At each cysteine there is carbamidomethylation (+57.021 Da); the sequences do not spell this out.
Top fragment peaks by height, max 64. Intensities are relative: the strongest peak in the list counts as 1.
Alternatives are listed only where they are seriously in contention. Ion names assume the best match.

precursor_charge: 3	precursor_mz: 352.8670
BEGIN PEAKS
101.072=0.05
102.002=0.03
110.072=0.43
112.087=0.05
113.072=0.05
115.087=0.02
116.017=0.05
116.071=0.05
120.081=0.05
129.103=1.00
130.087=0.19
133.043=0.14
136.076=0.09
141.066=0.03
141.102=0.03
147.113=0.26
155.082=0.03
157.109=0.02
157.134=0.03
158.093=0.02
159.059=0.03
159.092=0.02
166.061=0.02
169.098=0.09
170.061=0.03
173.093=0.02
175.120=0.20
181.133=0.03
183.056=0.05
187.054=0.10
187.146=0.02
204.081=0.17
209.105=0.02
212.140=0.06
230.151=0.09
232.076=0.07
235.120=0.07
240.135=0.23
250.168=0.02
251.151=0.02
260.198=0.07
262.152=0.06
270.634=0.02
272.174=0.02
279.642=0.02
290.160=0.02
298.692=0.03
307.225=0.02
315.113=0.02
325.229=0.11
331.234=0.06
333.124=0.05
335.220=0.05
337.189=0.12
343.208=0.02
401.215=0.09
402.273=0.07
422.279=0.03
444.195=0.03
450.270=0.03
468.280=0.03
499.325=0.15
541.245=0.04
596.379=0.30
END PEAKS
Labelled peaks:
  147.113 y1 +K
  260.198 y2 +I
  331.234 y3 +A
  402.273 y4 +A
  499.325 y5 +P
  250.168 y5 2+
  596.379 y6 +P
  298.692 y6 2+
  232.076 b2 +CA
  333.124 b3 +T
  279.642 b5 2+ +KP
  129.103 y1-H2O
  130.087 y1-NH3
  315.113 b3-H2O
  444.195 b4-NH3
  541.245 b5-NH3
  270.634 b5-H2O 2+
  133.043 a1
  204.081 a2
  240.135 int(PAA)
  337.189 int(PPAA)
  450.270 int(PPAAI)
Possible identities: {"CATKPPAAIK": 0.99}
Molecular formula: C46H81N13O13S | Calculated monoisotopic mass: 1055.5798 Da | Bonds covered: 8 of 9 | From protein: Anchored cell wall protein 11 (acw-11, Q7SF37) | Protein positions: 122-131 | Organism: Neurospora crassa | Order not fixed by the main ion series: C1-A2

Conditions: organism=Neurospora crassa. The sample: strain: FGSC 2489; genotype: wild type; medium: Vogel's salts, pre-grown on 2% sucrose; treatment: cellobiose; dose: 0.5%; time: 2 minute. Proteins were digested with trypsin. Data acquired on Q Exactive.